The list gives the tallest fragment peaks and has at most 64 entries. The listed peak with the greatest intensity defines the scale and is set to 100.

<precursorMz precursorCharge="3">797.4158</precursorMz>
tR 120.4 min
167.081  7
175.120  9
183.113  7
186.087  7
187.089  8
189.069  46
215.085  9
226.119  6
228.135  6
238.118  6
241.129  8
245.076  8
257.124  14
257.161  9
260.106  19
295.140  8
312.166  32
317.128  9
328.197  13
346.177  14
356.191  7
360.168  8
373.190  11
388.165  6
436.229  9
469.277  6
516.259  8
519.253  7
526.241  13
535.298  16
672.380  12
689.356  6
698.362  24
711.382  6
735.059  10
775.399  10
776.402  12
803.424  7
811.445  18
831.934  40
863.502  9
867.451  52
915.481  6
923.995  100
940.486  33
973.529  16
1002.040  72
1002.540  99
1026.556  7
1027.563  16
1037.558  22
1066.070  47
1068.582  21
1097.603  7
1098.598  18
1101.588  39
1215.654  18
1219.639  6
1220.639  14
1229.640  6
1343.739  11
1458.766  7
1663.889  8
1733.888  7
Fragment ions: 175.12: y1 | 436.23: y3 | 535.30: y4 | 698.36: y5 | 811.45: y6 | 940.49: y7 | 1068.58: y8 | 1215.65: y9 | 1343.74: y10 | 672.38: y10^2+ | 1458.77: y11 | 803.42: y12^2+ | 831.93: y13^2+ | 1733.89: y14 | 867.45: y14^2+ | 924.00: y15^2+ | 973.53: y16^2+ | 1002.04: y17^2+ | 1037.56: y18^2+ | 1066.07: y19^2+ | 1101.59: y20^2+ | 189.07: b2 | 260.11: b3 | 317.13: b4 | 388.17: b5 | 915.48: y15-NH3^2+ | 526.24: b7-H2O | 360.17: a5 | 186.09: int. GAG | 228.14: int. AGV | 257.12: int. AGAG | 1002.54: y17^2+ isotope
Peptide call: GMAGAGVLAGFDKFKELYVNFR
Confidence: 99%
Molecular formula: C111H168N28O29S
Theoretical neutral mass: 2389.2253 Da
Cleavages seen: 19 of 21
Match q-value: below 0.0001
Organism: Nematostella vectensis
Neutral mass: 2389.226 Da
Residues the ladder does not order: G1-M2, N20-F21

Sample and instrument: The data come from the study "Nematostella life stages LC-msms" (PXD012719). Organism(s): Nematostella vectensis. The protein sample was treated with trypsin for digestion. Precursors were fragmented using HCD; instrument: Q Exactive.